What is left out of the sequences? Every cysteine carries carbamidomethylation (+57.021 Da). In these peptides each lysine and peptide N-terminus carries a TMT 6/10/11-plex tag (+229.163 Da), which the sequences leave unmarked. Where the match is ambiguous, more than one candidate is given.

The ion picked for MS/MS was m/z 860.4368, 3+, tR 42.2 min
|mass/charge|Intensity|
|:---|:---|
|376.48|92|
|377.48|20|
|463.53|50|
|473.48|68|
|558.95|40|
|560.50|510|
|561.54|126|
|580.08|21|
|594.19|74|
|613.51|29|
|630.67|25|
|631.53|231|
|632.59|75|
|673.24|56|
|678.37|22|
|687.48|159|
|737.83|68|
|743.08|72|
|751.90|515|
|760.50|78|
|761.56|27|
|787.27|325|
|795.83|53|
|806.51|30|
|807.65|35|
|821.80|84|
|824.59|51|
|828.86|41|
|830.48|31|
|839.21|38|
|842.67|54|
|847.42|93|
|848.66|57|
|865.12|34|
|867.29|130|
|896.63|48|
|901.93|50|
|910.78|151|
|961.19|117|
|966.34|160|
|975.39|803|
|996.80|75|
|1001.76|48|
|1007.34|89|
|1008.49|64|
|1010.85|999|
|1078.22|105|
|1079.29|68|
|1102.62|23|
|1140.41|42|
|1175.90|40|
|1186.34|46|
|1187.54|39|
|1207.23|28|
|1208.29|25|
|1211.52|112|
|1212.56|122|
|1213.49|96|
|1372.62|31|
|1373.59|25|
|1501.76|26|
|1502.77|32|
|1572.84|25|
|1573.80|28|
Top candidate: AGVRPSSSGSAWEACSEAPSK (very high)
Chemical formula: C103[13C]8H177N29[15N]2O37S; Calculated mass: 2578.2851 Da; Error: +1.3 ppm; Bond coverage: 9 of 20; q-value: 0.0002; Protein match: General transcription factor 3C polypeptide 1 (GTF3C1, Q12789); Observed mass: 2578.289 Da; Order taken from the database: A1-W12
Identified fragments: 376.48 [y1+], 463.53 [y2+], 560.50 [y3+], 631.53 [y4+], 760.50 [y5+], 847.42 [y6+], 1007.34 [y7+], 1372.62 [b12+], 1501.76 [b13+], 1572.84 [b14+], 787.27 [b14++], 867.29 [b15++], 910.78 [b16++], 975.39 [b17++], 1010.85 [b18++], 830.48 [y6-NH3+], 377.48 [y1+ isotope], 561.54 [y3+ isotope], 632.59 [y4+ isotope], 761.56 [y5+ isotope], 1008.49 [y7+ isotope], 1373.59 [b12+ isotope], 1573.80 [b14+ isotope]

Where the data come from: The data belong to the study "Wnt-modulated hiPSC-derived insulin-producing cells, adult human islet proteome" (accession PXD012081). Sample source (organism): Homo sapiens. The sample: run type: fraction series; material: hiPSC-derived pancreatic endocrine cells and adult pancreatic islets (mixed in TMT pool); extract: basic pH reversed-phase peptide fraction. The enzyme used for digestion was trypsin. Note that the data were acquired on Orbitrap Fusion with CID fragmentation. Expect fragment mass errors of up to 0.5 m/z.